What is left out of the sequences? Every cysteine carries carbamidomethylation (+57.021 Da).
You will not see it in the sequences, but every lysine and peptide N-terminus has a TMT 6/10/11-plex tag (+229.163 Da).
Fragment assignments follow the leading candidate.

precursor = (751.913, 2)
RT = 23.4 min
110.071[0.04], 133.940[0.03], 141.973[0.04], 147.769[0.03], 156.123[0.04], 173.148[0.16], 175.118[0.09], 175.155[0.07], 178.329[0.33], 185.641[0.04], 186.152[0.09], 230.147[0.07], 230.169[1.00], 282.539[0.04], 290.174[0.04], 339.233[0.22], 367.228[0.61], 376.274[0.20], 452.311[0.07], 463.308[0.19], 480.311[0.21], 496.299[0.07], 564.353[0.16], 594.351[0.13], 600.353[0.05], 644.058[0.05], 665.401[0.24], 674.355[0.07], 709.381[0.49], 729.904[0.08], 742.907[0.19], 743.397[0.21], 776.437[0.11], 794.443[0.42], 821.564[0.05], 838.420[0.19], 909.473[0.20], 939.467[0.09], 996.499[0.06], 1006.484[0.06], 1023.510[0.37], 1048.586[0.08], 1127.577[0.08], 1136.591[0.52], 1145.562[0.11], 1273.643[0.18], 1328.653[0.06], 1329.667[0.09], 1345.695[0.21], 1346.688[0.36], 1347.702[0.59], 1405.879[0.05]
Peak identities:
376.274 → y1
463.308 → y2
564.353 → y3
665.401 → y4
794.443 → y5
909.473 → y6
1023.510 → y7
1136.591 → y8
367.228 → b1
480.311 → b2
594.351 → b3
709.381 → b4
838.420 → b5
939.467 → b6
776.437 → y5-H2O
1006.484 → y7-NH3
339.233 → a1
452.311 → a2
742.907 → precursor-H2O++
743.397 → precursor-NH3++
110.071 → Imm-H
230.169 → tag ion
Ranking: {"HLNDETTSK": "99%"}
Modifications: only the fixed ones
Elemental formula: C58[13C]8H109N15[15N]2O22
Matched intensity: 64%
Bonds covered: 8 of 8
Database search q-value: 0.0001
From protein: CYFIP-related Rac1 interactor B (CYRIB, Q9NUQ9)
Position in protein: 309-317
Species: Homo sapiens
Residues whose order the peaks leave open: none

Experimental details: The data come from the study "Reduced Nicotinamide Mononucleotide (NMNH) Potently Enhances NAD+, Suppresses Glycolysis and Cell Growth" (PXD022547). The specimen is from Homo sapiens. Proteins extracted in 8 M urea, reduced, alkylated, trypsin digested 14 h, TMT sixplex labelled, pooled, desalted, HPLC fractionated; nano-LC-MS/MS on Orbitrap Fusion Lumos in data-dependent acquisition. Experimental condition: material: cultured cells. Proteolysis: trypsin. Tandem mass spectra were obtained on Orbitrap Fusion Lumos by means of HCD fragmentation.